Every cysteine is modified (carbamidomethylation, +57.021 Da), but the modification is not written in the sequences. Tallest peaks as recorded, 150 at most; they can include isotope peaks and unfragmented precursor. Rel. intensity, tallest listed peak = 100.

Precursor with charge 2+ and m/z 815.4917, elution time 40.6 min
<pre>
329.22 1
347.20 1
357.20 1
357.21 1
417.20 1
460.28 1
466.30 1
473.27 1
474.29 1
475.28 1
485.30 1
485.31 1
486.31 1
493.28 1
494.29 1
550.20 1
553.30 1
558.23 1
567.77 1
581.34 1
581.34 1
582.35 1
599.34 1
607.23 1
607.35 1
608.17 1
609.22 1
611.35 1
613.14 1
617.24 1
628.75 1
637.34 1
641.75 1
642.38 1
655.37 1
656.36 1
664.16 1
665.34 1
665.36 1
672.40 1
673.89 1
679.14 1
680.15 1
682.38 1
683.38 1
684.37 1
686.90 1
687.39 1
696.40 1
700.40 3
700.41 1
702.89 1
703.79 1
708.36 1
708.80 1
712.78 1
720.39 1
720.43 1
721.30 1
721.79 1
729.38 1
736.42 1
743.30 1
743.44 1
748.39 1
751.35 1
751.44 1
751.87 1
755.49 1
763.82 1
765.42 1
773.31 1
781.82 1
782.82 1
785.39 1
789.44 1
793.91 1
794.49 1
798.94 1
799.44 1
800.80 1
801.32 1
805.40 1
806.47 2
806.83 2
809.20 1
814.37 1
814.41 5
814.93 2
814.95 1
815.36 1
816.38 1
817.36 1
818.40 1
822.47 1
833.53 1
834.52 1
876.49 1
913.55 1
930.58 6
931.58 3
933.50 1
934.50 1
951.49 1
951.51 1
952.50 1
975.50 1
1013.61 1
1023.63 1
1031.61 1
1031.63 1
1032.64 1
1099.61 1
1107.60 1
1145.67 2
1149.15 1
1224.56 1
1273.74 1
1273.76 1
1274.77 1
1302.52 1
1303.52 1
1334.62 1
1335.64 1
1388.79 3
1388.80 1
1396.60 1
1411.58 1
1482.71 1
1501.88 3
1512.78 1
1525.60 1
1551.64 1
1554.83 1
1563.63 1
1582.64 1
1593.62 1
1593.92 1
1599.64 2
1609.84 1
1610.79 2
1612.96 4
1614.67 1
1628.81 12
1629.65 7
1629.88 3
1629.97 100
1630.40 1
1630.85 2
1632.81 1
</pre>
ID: KIDKNTPIIFLTAR
Match probability: 0.90
Competing matches: none close
Molecular formula: C75H128N20O20; Calculated monoisotopic mass: 1628.9614 Da; Share of listed intensity explained: 61%; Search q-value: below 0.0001; Observed mass: 1628.969 Da; Order not fixed by the main ion series: T12-R14
Peak labels: 329.22 (a3+), 347.20 (y3+), 357.21 (b3+), 460.28 (y4+), 485.31 (b4+), 486.31 (b4+ isotope), 581.34 (b5-H2O+), 582.35 (b5-H2O+ isotope), 599.34 (b5+), 607.35 (y5+), 642.38 (b11++), 672.40 (a6+), 682.38 (b6-H2O+), 683.38 (b6-H2O+ isotope), 700.40 (b6+), 720.43 (y6+), 751.44 (y13++), 806.47 (p-H2O++), 833.53 (y7+), 913.55 (y8-NH3+), 930.58 (y8+), 931.58 (y8+ isotope), 1013.61 (y9-H2O+), 1023.63 (b9+), 1031.63 (y9+), 1032.64 (y9+ isotope), 1145.67 (y10+), 1273.76 (y11+), 1274.77 (y11+ isotope), 1388.79 (y12+), 1501.88 (y13+), 1629.97 (p+)

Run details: Taxonomy: Chryseobacterium nematophagum. Protein cleavage by trypsin. Spectra were acquired on timsTOF HT.